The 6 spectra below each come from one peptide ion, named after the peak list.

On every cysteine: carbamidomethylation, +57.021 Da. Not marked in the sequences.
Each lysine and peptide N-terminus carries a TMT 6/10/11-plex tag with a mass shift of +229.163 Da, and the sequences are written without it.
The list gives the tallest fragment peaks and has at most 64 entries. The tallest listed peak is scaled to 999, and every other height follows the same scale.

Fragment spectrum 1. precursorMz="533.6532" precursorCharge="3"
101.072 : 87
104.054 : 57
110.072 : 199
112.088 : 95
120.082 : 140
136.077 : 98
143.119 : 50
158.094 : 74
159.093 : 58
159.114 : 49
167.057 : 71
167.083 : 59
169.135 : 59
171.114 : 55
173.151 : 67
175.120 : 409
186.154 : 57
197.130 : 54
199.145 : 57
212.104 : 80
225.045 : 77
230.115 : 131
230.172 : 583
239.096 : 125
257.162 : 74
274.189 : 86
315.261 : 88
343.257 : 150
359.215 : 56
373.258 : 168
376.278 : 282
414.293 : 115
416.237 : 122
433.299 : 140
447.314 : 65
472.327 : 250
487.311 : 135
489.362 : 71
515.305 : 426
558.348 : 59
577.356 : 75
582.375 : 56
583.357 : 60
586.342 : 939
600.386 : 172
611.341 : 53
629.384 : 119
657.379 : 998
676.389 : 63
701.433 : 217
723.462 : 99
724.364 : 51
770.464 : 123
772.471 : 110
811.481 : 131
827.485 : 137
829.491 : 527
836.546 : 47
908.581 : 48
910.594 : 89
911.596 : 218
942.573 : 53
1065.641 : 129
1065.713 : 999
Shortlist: {"EGVAALGATQVVVR": "99%"}
Order not fixed by the main ion series: none
Matched peaks: 101.072 imm Q; 112.088 imm R-NH3; 143.119 VA-CO internal; 158.094 y1-NH3; 171.114 VA internal; 175.120 y1; 199.145 VV internal; 212.104 TQ-H2O internal; 230.115 TQ internal; 230.172 intact tag; 257.162 y2-NH3; 274.189 y2; 359.215 b1; 373.258 y3; 416.237 b2; 472.327 y4; 487.311 a3; 515.305 b3; 558.348 a4; 583.357 y5-NH3; 586.342 b4; 600.386 y5; 629.384 a5; 657.379 b5; 701.433 y6; 770.464 b6; 772.471 y7; 811.481 y8-H2O; 827.485 b7; 829.491 y8; 942.573 y9

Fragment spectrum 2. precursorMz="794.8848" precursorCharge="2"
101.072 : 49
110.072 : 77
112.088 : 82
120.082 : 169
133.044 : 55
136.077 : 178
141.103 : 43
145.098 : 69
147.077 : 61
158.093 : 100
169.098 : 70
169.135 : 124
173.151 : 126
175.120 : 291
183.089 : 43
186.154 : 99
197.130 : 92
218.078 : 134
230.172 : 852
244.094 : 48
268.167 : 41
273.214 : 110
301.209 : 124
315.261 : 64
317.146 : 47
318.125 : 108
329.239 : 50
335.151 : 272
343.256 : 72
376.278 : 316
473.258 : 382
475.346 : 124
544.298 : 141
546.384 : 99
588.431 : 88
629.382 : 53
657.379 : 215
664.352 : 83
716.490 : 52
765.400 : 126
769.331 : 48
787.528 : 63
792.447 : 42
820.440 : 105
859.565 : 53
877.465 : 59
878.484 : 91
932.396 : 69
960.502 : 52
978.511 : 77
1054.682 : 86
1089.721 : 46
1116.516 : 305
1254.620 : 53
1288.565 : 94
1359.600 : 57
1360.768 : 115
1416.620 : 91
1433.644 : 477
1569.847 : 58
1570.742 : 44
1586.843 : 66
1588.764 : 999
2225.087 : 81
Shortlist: {"AGDALYGTFECR": "99%"}
Order not fixed by the main ion series: G2-D3, F9-E10
Matched peaks: 112.088 imm R-NH3; 120.082 imm F; 133.044 imm C(cam); 136.077 imm Y; 158.093 y1-NH3; 175.120 y1; 230.172 intact tag; 244.094 GDA internal; 273.214 a1; 301.209 b1; 318.125 y2-NH3; 335.151 y2; 473.258 b3; 544.298 b4; 629.382 a5; 657.379 b5; 769.331 y6; 792.447 a6; 820.440 b6; 877.465 b7; 932.396 y7; 960.502 b8-H2O; 978.511 b8; 1116.516 y9; 1254.620 b10; 1288.565 y11; 1588.764 precursor

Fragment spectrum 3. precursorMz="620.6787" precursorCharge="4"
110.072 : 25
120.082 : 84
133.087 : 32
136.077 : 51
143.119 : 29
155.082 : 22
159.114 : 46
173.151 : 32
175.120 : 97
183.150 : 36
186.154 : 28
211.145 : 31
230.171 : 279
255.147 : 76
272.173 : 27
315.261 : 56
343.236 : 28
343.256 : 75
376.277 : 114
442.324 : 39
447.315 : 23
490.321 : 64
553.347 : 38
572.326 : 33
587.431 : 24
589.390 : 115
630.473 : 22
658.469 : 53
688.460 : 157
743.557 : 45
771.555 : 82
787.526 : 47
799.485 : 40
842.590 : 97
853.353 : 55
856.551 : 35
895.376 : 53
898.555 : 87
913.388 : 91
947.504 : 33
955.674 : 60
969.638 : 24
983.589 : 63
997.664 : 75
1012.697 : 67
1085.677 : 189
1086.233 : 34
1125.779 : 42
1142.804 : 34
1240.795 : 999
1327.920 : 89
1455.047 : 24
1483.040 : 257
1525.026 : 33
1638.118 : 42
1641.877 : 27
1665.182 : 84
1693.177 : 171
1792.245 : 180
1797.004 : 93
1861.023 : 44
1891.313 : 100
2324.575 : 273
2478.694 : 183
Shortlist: {"KALALGLKPIVVVNK": "99%"}
Order not fixed by the main ion series: P9-I10
Matched peaks: 230.171 intact tag; 376.277 y1; 490.321 y2; 587.431 b1; 589.390 y3; 630.473 a2; 658.469 b2; 688.460 y4; 743.557 a3; 771.555 b3; 787.526 y5; 842.590 b4; 955.674 b5; 997.664 y7; 1012.697 b6; 1125.779 b7; 1455.047 a8; 1483.040 b8; 1525.026 y10; 1638.118 y11; 1665.182 a10; 1693.177 b10; 1792.245 b11; 1891.313 b12

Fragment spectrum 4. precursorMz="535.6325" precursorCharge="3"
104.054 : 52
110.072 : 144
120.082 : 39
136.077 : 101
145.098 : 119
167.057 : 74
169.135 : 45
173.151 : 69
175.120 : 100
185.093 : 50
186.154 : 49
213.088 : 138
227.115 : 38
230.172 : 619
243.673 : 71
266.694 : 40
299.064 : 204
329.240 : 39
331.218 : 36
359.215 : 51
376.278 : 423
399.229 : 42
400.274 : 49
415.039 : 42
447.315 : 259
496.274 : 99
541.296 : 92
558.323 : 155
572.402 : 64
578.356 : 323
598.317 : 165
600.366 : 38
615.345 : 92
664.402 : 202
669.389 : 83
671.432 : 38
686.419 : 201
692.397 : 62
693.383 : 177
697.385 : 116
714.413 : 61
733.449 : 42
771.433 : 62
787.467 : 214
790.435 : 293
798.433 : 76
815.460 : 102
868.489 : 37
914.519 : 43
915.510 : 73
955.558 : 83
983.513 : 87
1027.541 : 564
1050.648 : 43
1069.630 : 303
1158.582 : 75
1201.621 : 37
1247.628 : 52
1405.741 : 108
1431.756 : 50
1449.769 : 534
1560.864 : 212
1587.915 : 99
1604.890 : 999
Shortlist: {"GRDGVTPDMAK": "99%"}
Order not fixed by the main ion series: G1-D3
Matched peaks: 104.054 imm M; 230.172 intact tag; 376.278 y1; 399.229 b6-H2O++; 447.315 y2; 541.296 b3-NH3; 558.323 b3; 578.356 y3; 598.317 b4-NH3; 615.345 b4; 686.419 a5; 693.383 y4; 697.385 b5-NH3; 714.413 b5; 787.467 a6; 790.435 y5; 798.433 b6-NH3; 815.460 b6; 1027.541 b8; 1158.582 b9; 1604.890 precursor

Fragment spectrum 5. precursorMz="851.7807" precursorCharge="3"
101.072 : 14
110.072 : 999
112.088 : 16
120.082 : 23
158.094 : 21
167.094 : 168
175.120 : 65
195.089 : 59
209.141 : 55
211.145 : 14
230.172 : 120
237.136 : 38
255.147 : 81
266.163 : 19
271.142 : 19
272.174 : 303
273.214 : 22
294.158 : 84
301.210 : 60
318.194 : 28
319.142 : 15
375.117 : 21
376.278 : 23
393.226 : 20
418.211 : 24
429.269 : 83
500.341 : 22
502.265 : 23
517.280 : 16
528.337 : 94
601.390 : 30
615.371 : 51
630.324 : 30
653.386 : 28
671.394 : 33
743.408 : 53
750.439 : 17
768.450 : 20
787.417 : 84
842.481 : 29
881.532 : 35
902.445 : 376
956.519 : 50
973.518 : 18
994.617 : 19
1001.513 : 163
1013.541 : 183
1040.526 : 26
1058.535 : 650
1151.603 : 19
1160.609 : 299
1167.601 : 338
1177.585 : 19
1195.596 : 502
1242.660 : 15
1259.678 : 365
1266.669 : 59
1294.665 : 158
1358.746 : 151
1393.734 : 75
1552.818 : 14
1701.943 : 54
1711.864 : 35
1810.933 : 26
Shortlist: {"AQVSGDDVGHVVFGNVIQTEPR": "99%"}
Order not fixed by the main ion series: G5-D6, T19-E20
Matched peaks: 101.072 imm Q; 110.072 imm H; 112.088 imm R-NH3; 120.082 imm F; 158.094 y1-NH3; 167.094 GH-CO internal; 175.120 y1; 195.089 GH internal; 209.141 HV-CO internal; 230.172 intact tag; 237.136 HV internal; 255.147 y2-NH3; 271.142 GNV internal; 272.174 y2; 273.214 a1; 294.158 VGH internal; 301.210 b1; 319.142 FGN internal; 375.117 SGDD internal; 393.226 VGHV internal; 418.211 VFGN internal; 429.269 b2; 500.341 a3; 502.265 y4; 528.337 b3; 615.371 b4; 630.324 y5; 743.408 y6; 787.417 b6; 842.481 y7; 902.445 b7; 956.519 y8; 973.518 a8; 1001.513 b8; 1013.541 y9; 1040.526 b9-H2O; 1058.535 b9; 1160.609 y10; 1167.601 a10; 1177.585 b10-H2O; 1195.596 b10; 1242.660 y11-NH3; 1259.678 y11; 1266.669 a11; 1294.665 b11; 1358.746 y12; 1393.734 b12; 1552.818 y14; 1711.864 b15; 1810.933 b16

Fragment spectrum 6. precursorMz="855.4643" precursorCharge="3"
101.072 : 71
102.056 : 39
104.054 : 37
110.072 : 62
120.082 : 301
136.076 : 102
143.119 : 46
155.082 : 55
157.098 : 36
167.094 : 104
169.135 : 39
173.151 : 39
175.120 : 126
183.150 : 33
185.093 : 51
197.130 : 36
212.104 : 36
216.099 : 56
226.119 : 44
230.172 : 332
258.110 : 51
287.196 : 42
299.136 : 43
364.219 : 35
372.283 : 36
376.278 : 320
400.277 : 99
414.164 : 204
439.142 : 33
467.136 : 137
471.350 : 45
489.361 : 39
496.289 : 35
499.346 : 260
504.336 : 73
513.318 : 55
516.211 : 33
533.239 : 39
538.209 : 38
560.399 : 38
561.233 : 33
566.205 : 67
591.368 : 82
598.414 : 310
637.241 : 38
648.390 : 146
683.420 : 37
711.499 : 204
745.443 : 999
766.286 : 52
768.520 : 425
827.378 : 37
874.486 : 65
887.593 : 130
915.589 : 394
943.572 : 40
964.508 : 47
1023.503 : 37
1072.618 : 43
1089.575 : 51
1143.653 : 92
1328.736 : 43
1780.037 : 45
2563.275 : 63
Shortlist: {"GLVVLGFPSNDFSQEPGSQK": "99%"}
Order not fixed by the main ion series: P8-D11, S13-Q14
Matched peaks: 101.072 imm Q; 102.056 imm E; 120.082 imm F; 155.082 PG internal; 157.098 PS-CO internal; 185.093 PS internal; 216.099 SQ internal; 230.172 intact tag; 258.110 QE internal; 287.196 b1; 299.136 PSN internal; 364.219 y5-H2O++; 372.283 a2; 376.278 y1; 400.277 b2; 414.164 PSND internal; 471.350 a3; 499.346 b3; 504.336 y2; 561.233 PSNDF internal; 591.368 y3; 598.414 b4; 648.390 y4; 711.499 b5; 745.443 y5; 768.520 b6; 874.486 y6; 887.593 a7; 915.589 b7; 1089.575 y8; 1328.736 b11

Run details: Sample origin: Cupriavidus necator H16. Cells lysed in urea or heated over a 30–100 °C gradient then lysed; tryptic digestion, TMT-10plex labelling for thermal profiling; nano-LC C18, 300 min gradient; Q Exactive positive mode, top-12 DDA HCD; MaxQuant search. Digestion protease: trypsin. For these measurements the instrument was Q Exactive. The software merged each recognised isotope cluster into one peak at charge 1.